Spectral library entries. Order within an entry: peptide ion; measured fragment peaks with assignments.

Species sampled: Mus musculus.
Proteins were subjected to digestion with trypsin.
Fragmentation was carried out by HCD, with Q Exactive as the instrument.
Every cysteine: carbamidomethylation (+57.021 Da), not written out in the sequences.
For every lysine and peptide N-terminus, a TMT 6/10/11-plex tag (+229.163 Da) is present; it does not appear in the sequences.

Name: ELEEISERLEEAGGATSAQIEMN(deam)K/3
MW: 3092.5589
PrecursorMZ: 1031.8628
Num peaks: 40
110.0717 7
138.0551 8
173.1498 5
175.1191 10
176.1599 5
188.1597 7
215.1393 6
217.0820 5 int(SE)
230.1703 100 whole tag
331.2178 14 a1
345.1975 5
359.2129 23 b1
376.2758 76 y1
459.3126 5
472.2972 11 b2
491.3031 11 y2
531.3344 7
559.3292 25
601.3398 13 b3
605.2205 6
608.3255 7 b8^2+
622.3436 18 y3
729.3875 6 b10^2+
730.3824 17 b4
751.3858 16 y4
771.4094 15
793.9090 6 b11^2+
843.4666 11 b5
864.4700 11 y5
973.4683 10
983.0455 16
1016.5055 5
1024.0472 5
1026.1891 6 p-NH3^3+
1060.5405 6
1092.6423 12
1115.5530 8 b19^2+
1294.7002 14
1360.1517 6
1506.7788 15
Estimated probability: 99%